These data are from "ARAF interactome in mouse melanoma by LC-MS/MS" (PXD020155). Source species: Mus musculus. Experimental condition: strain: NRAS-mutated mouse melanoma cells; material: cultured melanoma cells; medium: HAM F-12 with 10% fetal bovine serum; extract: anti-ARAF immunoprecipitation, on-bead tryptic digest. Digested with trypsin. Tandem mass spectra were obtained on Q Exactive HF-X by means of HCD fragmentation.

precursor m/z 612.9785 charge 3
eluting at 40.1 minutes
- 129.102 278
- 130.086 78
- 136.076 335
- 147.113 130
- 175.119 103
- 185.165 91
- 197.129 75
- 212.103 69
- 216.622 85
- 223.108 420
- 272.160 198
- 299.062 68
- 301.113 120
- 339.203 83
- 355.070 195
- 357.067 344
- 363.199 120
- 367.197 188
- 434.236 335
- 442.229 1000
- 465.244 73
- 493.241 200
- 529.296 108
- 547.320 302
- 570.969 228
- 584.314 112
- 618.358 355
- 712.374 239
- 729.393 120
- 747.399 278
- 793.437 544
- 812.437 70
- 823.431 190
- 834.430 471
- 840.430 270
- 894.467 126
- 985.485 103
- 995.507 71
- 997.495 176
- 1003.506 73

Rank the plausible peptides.
LNREAQQYSEALASTR
Estimated probability: 99%
Alternative assignments: -

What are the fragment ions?
834.430  y8
618.358  y6
434.236  y4
136.076  imm Y
547.320  y5
747.399  y7
840.430  b7
712.374  b6
493.241  b8-H2O++
272.160  internal LAS
997.495  y9
363.199  y3
729.393  y7-H2O
584.314  b5
985.485  b8-H2O
175.119  y1
812.437  a7

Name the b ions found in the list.
b5, b6 and b7.

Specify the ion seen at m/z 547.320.
m/z 547.320 is due to y5, that is, the last 5 residues (LASTR), charge 1+.

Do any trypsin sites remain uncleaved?
1 in total, after R3.

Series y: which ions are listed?
y1, y3, y4, y5, y6, y7, y8 and y9.